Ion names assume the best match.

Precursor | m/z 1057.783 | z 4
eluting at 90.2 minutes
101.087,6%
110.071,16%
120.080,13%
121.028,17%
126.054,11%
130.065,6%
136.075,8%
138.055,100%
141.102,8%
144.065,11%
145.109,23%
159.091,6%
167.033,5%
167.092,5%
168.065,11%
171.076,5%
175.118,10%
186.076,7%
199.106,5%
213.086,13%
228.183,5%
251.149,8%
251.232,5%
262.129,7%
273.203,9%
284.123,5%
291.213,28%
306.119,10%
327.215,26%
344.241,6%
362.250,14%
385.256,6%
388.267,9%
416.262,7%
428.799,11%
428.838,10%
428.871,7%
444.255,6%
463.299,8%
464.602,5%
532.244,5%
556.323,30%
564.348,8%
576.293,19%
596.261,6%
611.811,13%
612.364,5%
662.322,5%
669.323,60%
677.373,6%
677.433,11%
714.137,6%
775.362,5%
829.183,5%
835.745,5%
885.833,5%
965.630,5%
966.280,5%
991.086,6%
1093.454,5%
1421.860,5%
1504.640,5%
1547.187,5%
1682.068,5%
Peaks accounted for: 175.118 = y1, 385.256 = y3, 612.364 = y10++, 273.203 = b1, 344.241 = b2, 556.323 = b4, 576.293 = b10++, 611.811 = b11++, 669.323 = b12++, 775.362 = b14++, 327.215 = b2-NH3, 284.123 = internal-APD, 110.071 = immonium H, 145.109 = tag ion
First choice: [+144.1021]-KAPDAGGC[+57.0215]LHADPDLGVLC[+57.0215]PTGC[+57.0215]QLQEALLQQERPIR (confidence 0.90)
Species: Homo sapiens | Neutral mass: 4227.103 Da | Stretches of unproven order: P3-D4, A5-H10, P13-D14, L15-E27, A28-R34, P35-I36

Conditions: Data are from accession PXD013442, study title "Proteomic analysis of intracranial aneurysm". Derived from Homo sapiens. Recorded for this sample: material: brain vessel tissue; groups in itraq mix: control and three intracranial aneurysm subgroups (pooled). Protease for the digest: trypsin. The measurements used LTQ Orbitrap as the mass spectrometer and HCD for fragmentation.